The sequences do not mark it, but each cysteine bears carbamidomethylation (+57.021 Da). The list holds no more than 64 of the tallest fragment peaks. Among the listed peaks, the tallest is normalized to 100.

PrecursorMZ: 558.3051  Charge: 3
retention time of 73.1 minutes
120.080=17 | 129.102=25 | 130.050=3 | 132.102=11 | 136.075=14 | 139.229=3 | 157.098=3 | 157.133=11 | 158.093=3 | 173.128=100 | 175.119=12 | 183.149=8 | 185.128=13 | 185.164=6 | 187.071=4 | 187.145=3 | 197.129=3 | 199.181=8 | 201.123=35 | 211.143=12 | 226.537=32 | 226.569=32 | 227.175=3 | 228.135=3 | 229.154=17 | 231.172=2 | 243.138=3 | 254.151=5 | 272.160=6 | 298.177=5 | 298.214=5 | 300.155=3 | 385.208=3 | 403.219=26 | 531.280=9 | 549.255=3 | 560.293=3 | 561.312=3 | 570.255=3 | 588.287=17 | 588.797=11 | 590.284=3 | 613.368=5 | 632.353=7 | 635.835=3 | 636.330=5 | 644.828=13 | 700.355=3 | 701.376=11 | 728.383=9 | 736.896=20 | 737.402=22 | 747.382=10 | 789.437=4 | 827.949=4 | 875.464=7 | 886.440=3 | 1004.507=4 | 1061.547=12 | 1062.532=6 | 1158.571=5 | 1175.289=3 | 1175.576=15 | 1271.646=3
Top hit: SLALLNGEKDASWLR
Chance of being right: 99%
Modifications: none
Elemental formula: C74H121N21O23
Precursor error: -0.6 ppm
Intensity explained: 57%
Stretches of unproven order: S1-L2, S12-L14
Peaks accounted for: int(LA-28) (157.133) | y1-17 (158.093) | a2 (173.128) | y1 (175.119) | int(LA) (185.128) | int(GE) (187.071) | int(LL-28) (199.181) | b2 (201.123) | int(LL) (227.175) | int(LN) (228.135) | b3-18 (254.151) | b3 (272.160) | int(LAL) (298.214) | y9^2 (531.280) | y4 (561.312) | y10^2 (588.287) | y5 (632.353) | y11-18^2 (635.835) | y11-17^2 (636.330) | y11^2 (644.828) | y12^2 (701.376) | y13-17^2 (728.383) | y13^2 (736.896) | y13^2 isotope (737.402) | y6 (747.382) | y7 (875.464) | y8 (1004.507) | y9 (1061.547) | y10-17 (1158.571) | y10 (1175.576) | y11-17 (1271.646)

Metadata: The sample was prepared from Fervidobacterium changbaicum. Recorded for this sample: strain: CBS-1; genome: CP026721. enzyme=trypsin. MS instrument: Orbitrap Exploris 480.